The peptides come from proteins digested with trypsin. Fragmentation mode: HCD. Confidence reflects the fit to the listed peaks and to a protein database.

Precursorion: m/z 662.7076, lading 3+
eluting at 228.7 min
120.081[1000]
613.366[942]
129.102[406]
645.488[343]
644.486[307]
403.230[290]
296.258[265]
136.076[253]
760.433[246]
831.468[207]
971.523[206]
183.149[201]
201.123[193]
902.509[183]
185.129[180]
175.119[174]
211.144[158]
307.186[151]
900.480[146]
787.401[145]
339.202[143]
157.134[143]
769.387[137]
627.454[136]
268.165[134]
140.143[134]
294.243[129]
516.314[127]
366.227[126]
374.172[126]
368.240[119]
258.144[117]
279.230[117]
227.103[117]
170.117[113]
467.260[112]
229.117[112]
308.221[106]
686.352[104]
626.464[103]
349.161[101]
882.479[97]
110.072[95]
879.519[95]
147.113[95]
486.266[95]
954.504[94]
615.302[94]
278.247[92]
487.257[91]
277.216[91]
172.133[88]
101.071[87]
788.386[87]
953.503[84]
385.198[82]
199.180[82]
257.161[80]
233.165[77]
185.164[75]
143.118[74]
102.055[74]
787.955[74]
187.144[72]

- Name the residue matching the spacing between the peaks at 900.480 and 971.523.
  gap=71.043; residue=alanine (A); residue mass=71.037

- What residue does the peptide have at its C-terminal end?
  It is lysine (K).

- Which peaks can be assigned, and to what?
  F immonium = 120.081; y6 = 613.366; y1-H2O = 129.102; y4 = 403.230; y7 = 760.433; y8 = 831.468; b9 = 971.523; int PL-CO = 183.149; y9 = 902.509; int LA = 185.129; int PL = 211.144; y6 2+ = 307.186; b8 = 900.480; b7 = 787.401; int PLGA = 339.202; int LA-CO = 157.134; b7-H2O = 769.387; int PLG = 268.165; y5 = 516.314; int PEF = 374.172; y2-NH3 = 258.144; int PE = 227.103; int PLGAQ = 467.260; b6 = 686.352; b8-H2O = 882.479; y1 = 147.113; b9-H2O isotope = 954.504; int PEFL = 487.257; Q immonium = 101.071; b9-H2O = 953.503; y2-H2O = 257.161; E immonium = 102.055

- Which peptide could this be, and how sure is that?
  APEFLQTLAIAAFPLGAQK
Posterior probability: 0.99

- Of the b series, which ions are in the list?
  b6, b7, b8 and b9.

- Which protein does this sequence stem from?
  WD repeat- and FYVE domain-containing protein 4 (WDFY4, Q6ZS81), residues 1817 to 1835.